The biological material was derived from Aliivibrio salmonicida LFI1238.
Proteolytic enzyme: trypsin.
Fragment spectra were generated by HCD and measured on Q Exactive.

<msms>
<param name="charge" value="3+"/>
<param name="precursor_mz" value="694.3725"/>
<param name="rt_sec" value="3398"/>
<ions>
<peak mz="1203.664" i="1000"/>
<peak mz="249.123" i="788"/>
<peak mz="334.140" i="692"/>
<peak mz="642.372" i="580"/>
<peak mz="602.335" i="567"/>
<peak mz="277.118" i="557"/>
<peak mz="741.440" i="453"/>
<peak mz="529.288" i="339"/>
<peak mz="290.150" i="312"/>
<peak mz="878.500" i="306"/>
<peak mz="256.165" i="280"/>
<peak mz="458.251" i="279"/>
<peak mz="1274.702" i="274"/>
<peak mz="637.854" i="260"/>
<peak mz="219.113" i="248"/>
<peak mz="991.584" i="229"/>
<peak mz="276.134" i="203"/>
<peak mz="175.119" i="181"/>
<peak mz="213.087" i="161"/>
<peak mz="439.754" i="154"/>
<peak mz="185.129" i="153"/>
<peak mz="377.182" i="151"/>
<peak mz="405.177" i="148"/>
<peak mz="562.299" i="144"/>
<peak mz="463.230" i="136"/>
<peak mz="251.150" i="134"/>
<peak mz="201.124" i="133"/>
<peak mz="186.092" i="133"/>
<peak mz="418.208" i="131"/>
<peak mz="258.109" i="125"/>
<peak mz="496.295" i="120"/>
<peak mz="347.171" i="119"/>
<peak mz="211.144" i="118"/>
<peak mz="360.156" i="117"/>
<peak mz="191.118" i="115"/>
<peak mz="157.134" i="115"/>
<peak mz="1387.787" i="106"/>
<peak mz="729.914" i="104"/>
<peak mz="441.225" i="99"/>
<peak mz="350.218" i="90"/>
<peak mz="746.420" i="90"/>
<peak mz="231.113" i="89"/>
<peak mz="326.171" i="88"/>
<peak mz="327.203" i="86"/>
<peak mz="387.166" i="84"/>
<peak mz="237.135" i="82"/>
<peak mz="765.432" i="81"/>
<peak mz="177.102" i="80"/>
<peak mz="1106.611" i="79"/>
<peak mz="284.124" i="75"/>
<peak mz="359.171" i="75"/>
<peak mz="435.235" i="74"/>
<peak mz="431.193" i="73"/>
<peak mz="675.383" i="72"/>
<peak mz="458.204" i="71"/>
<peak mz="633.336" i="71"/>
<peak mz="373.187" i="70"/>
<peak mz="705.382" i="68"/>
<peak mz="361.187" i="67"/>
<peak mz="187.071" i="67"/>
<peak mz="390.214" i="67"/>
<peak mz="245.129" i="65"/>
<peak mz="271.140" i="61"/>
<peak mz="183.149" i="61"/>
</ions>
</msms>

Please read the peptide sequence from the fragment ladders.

The precursor m/z of 694.3725 at charge 3+ translates to a neutral mass of 2080.096 Da.

y ladder from the C-terminus, baseline water + proton = 19.018:
y1 175.119: +156.101 = R
y3 458.251: +283.132 = tentatively P + W, order unknown
y4 529.288: +71.037 = A
y5 642.372: +113.084 = L/I
y6 741.440: +99.068 = V
y7 878.500: +137.060 = H
y8 991.584: +113.084 = L/I
y9 1106.611: +115.027 = D
y10 1203.664: +97.053 = P
y11 1274.702: +71.038 = A
y12 1387.787: +113.085 = L/I
Remaining mass between the last y ion and MH+: 693.32 = an unread stretch

Start at 1.007 (a proton) and follow the b series from the N-terminus:
b2 277.118: +276.111 = tentatively E + F, order unknown
b3 334.140: +57.022 = G
b4 405.177: +71.037 = A

Across the two ladders, b 405.177 to the complement of y 1387.787: 289.15 = an unread stretch

Partial sequence: [276.111]GA[289.15]LAPDLHVLA[283.132]R. Leu and Ile weigh the same, so both are written L.

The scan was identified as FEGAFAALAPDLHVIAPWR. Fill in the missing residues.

276.111 = FE (calculated 276.111)
289.15 = FAA (calculated 289.143)
283.132 = PW (calculated 283.132)
Its calculated mass is 2080.089 Da, and the precursor gives 2080.096.

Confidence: 0.99
Identified fragments:
ion	m/z
y10	1203.664
a2	249.123
b3	334.140
y5	642.372
y10^2+	602.335
b2	277.118
y6	741.440
y4	529.288
int. AFA	290.150
y7	878.500
int. AAL	256.165
y3	458.251
y11	1274.702
y11^2+	637.854
int. AF	219.113
y8	991.584
int. GAF	276.134
y1	175.119
int. PD	213.087
y7^2+	439.754
int. AL	185.129
a4	377.182
b4	405.177
int. PDLHV	562.299
int. PDLH	463.230
int. LH	251.150
int. EGA	258.109
y8^2+	496.295
int. GAFA	347.171
int. AF-CO	191.118
int. AL-CO	157.134
y12	1387.787
y13^2+	729.914
y3-NH3	441.225
int. LHV	350.218
int. PDL	326.171
int. AALA	327.203
b4-H2O	387.166
int. HV	237.135
y14^2+	765.432
y9	1106.611
int. APD	284.124
int. PDLHVI	675.383
int. AFAA	361.187
int. EG	187.071